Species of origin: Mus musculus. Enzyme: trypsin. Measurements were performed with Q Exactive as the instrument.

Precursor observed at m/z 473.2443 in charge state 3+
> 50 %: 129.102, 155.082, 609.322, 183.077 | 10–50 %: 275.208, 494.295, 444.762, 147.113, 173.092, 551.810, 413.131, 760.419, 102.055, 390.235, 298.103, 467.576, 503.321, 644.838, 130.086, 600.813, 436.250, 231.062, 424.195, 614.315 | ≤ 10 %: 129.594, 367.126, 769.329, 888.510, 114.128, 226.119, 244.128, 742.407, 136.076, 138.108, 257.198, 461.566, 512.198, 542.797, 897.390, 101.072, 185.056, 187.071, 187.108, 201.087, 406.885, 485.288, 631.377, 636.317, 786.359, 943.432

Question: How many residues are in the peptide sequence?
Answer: The peptide is 12 residues long.

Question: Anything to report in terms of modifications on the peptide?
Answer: None to report.

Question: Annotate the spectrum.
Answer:
147.11 y1 +K
275.21 y2 +K
138.11 y2^2
390.24 y3 +D
503.32 y4 +I
631.38 y5 +Q
760.42 y6 +E
888.51 y7 +K
444.76 y7^2
494.30 y8^2 +V
551.81 y9^2 +D
609.32 y10^2 +D
644.84 y11^2 +A
201.09 b2 +EA
129.10 y1-18
130.09 y1-17
257.20 y2-18
129.59 y2-17^2
187.11 y3-17^2
742.41 y6-18
436.25 y7-17^2
485.29 y8-18^2
600.81 y10-17^2
183.08 b2-18
298.10 b3-18
413.13 b4-18
512.20 b5-18
897.39 b8-18
102.06 a1
173.09 a2
187.07 AD internal
231.06 DD internal
244.13 DK internal
101.07 Q immonium

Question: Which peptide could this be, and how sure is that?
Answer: EADDVKEQIDKK (confidence 0.99)